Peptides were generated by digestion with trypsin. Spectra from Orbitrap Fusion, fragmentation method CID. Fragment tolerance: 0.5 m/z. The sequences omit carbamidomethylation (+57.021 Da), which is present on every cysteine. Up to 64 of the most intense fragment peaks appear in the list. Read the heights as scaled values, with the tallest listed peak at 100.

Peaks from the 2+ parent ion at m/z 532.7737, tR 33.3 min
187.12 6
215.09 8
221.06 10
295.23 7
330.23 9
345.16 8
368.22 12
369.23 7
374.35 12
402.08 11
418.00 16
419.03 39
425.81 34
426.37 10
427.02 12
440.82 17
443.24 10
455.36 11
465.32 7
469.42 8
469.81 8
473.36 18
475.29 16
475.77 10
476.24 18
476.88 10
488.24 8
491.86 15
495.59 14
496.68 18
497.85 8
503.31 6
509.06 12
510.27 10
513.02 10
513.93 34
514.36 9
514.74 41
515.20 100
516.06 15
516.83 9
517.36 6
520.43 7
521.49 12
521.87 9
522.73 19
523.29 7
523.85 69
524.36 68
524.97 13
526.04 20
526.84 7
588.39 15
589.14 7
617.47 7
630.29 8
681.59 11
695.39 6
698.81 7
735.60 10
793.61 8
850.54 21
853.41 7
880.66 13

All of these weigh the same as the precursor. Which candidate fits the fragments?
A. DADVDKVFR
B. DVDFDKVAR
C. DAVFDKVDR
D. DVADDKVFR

Candidate B. Ion types: b and y; matched: 3 for A, 11 for B, 3 for C and 5 for D.

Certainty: 99%
Peak identities: 187.12 a2 | 215.09 b2 | 330.23 b3 | 345.16 y3 | 368.22 y6++ | 425.81 y7++ | 473.36 y4 | 475.29 y8++ | 523.85 p-H2O++ | 588.39 y5 | 735.60 y6 | 850.54 y7